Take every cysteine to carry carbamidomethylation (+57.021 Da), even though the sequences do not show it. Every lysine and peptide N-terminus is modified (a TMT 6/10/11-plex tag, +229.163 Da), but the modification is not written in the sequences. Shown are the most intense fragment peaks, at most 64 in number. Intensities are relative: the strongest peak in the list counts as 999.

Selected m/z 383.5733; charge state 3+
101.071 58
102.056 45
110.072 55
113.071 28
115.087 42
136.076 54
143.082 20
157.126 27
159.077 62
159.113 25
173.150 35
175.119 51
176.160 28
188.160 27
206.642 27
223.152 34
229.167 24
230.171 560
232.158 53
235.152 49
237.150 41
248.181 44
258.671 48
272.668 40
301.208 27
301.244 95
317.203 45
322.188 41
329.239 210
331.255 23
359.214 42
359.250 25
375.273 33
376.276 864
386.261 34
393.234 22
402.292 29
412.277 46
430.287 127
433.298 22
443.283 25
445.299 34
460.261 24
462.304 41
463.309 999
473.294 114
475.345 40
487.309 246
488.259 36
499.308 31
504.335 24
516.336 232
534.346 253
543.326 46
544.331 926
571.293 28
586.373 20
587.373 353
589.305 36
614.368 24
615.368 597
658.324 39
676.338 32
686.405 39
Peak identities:
y2 463.309
b4 544.331
y1 376.276
b5 615.368
intact tag 230.171
y4-H2O 587.373
y3 534.346
b3 487.309
y3-H2O 516.336
b1 329.239
b2 430.287
a1 301.244
internal-TG 159.077
y2 2+ 232.158
y3-H2O 2+ 258.671
b2-H2O 412.277
internal-AA-CO 115.087
b6 686.405
y2-H2O 445.299
y2-H2O 2+ 223.152
a2 402.292
y1-NH3 359.250
internal-AA 143.082
What it could be:
- VTGGAASK | 0.99
Modified residues: only the fixed ones | Chemical formula: C44[13C]8H91N11[15N]2O15 | Calculated monoisotopic mass: 1147.6967 Da | Explained intensity: 80% | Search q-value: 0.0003 | Protein match: Large ribosomal subunit protein uL29 (RPL35, A0A669DQU4) | Location: 51-58 | Species: Oreochromis niloticus | Precursor neutral mass: 1147.698 Da | Order taken from the database: none

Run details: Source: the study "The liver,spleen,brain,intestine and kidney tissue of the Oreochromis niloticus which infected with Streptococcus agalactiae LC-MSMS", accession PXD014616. The specimen is from Oreochromis niloticus niloticus. Sample details: fraction: 5. Proteins were subjected to digestion with trypsin. Note that the data were acquired on Q Exactive with HCD fragmentation.